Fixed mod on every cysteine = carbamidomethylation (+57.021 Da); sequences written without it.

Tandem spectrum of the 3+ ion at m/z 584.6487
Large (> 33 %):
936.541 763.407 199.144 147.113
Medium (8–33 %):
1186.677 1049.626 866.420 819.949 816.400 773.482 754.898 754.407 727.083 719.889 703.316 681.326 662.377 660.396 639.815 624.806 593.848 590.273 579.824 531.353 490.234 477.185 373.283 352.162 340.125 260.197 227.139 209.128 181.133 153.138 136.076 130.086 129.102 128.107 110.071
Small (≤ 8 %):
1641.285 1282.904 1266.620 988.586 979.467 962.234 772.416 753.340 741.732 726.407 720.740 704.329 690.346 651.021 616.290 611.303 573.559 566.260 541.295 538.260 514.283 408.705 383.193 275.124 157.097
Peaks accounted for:
mz,ion
199.14,a2
763.41,y13^2
936.54,y8
147.11,y1
129.10,y1-H2O
110.07,imm H
819.95,y14^2
260.20,y2
703.32,b6
773.48,y7
662.38,y11^2
477.19,int. SDHH
340.13,int. SDH
660.40,y6
1049.63,y9
531.35,y5
227.14,b2
136.08,imm Y
130.09,y1-NH3
1186.68,y10
681.33,b12-H2O^2
754.41,y13-H2O^2
639.82,b11^2
352.16,b6^2
593.85,y10^2
754.90,y13-NH3^2
209.13,b2-H2O
816.40,b7
490.23,b8^2
719.89,y12^2
373.28,y3
979.47,b8
566.26,b5
408.71,b7^2
611.30,b10^2
275.12,int. HH
538.26,a5
Peptide: [Acetyl]-ALSDHHIYLEGTLLK (prob. 99%)
PTMs: acetylation on the N-terminus | Theoretical neutral mass: 1750.9254 Da | Matched intensity: 79% | Bonds covered: 14 of 14 | Protein match: Fructose-bisphosphate aldolase A (ALDOA, P04075) | Location: 216-230 | Species: Homo sapiens | Residues the ladder does not order: none

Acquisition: Taxon: Homo sapiens. For digestion, trypsin was used. Tandem mass spectra were obtained by HCD.